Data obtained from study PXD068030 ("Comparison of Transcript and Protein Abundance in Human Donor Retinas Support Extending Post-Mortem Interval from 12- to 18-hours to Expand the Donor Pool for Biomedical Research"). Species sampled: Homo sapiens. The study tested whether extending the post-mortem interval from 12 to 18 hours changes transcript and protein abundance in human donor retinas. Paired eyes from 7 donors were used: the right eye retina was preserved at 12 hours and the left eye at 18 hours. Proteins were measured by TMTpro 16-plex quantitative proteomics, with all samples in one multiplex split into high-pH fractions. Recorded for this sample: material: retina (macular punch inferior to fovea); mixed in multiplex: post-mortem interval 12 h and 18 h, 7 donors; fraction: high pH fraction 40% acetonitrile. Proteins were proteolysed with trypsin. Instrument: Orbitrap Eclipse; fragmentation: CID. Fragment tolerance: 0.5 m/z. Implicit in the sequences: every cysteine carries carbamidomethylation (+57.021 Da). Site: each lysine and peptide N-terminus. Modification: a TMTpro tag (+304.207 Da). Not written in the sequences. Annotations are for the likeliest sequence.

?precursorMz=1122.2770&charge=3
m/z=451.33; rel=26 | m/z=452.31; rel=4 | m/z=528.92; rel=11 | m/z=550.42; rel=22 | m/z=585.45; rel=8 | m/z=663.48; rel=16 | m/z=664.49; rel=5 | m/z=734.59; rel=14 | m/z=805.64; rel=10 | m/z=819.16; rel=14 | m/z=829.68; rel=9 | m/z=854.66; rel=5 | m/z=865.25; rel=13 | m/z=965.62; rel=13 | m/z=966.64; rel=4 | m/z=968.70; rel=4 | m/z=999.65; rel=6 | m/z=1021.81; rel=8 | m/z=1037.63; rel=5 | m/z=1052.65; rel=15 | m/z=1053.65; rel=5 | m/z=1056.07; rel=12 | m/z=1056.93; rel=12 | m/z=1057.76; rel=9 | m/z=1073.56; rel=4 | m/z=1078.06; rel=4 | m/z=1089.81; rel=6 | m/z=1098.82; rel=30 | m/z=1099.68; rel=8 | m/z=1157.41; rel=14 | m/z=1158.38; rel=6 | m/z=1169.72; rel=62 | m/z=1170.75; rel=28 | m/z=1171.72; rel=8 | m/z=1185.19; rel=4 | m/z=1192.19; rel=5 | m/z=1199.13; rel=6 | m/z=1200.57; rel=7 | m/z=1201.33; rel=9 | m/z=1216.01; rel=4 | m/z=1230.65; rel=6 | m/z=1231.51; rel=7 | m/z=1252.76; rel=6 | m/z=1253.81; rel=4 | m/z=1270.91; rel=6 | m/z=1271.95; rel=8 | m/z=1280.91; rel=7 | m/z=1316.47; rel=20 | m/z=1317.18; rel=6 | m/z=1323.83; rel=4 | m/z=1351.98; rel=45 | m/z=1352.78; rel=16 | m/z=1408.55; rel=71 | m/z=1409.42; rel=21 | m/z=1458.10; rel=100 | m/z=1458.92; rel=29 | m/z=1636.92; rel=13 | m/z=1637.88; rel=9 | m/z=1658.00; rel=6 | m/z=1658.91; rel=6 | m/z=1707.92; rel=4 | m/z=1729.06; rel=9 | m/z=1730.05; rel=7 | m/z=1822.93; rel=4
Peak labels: y1 at 451.33, y1 isotope at 452.31, b7^2+ at 528.92, y2 at 550.42, b8^2+ at 585.45, y3 at 663.48, y3 isotope at 664.49, y4 at 734.59, y5 at 805.64, y13^2+ at 819.16, b12^2+ at 829.68, y14^2+ at 854.66, b13^2+ at 865.25, y6 at 965.62, y6 isotope at 966.64, y16^2+ at 968.70, b6 at 999.65, b16^2+ at 1021.81, y7 at 1052.65, y7 isotope at 1053.65, b17^2+ at 1056.93, y18^2+ at 1098.82, b19^2+ at 1157.41, b8 at 1169.72, b8 isotope at 1170.75, b20^2+ at 1200.57, y9 at 1252.76, y9 isotope at 1253.81, b21-H2O^2+ at 1271.95, b21^2+ at 1280.91, b22^2+ at 1316.47, y10 at 1323.83, b23^2+ at 1351.98, b24^2+ at 1408.55, b25^2+ at 1458.10, y13 at 1636.92, y13 isotope at 1637.88, b12 at 1658.00, b12 isotope at 1658.91, y14 at 1707.92, b13 at 1729.06, b13 isotope at 1730.05, y15 at 1822.93
Best match: HLLSLMGIPYLDAPSEAEASCAALVK
Certainty: secure, 99%
Chemical formula: C138[13C]14H248N32[15N]4O44S2 | Error: +0.7 ppm | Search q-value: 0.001 | From protein: Flap endonuclease 1 (FEN1, P39748) | Neutral mass: 3363.809 Da